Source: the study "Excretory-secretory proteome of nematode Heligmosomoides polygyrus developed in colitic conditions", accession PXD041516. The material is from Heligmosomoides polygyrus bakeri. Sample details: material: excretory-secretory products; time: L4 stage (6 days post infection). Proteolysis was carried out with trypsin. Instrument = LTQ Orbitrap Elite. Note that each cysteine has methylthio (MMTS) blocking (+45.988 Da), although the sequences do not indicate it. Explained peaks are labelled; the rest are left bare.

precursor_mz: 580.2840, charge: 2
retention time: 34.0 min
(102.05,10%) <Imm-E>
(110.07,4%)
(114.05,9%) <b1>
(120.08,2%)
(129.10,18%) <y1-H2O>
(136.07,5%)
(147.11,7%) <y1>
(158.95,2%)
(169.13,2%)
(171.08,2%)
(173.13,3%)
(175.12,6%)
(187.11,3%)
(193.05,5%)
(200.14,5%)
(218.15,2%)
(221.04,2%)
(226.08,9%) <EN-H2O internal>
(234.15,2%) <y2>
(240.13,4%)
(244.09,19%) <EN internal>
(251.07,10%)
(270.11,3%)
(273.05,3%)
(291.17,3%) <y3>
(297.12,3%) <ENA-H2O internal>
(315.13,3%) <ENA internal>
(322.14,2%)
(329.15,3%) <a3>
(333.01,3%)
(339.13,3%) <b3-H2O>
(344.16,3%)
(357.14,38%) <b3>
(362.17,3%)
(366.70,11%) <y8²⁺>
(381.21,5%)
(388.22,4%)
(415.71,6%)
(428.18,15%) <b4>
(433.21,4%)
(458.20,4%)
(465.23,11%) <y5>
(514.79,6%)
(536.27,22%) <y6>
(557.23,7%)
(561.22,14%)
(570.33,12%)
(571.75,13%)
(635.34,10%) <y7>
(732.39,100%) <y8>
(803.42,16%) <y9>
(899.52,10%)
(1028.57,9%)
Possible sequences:
- [Acetyl]-AENAPVASSGSK [99%]
Calculated monoisotopic mass: 1158.5517 Da | Share of listed intensity explained: 65% | Backbone bonds with an ion: 9 of 11 | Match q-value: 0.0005 | Protein: Ubiquitin-fold modifier 1 (HPBE_LOCUS22825, A0A183GJH7) | Location: 2-13 | Neutral mass: 1158.553 Da | Order not fixed by the main ion series: E2-N3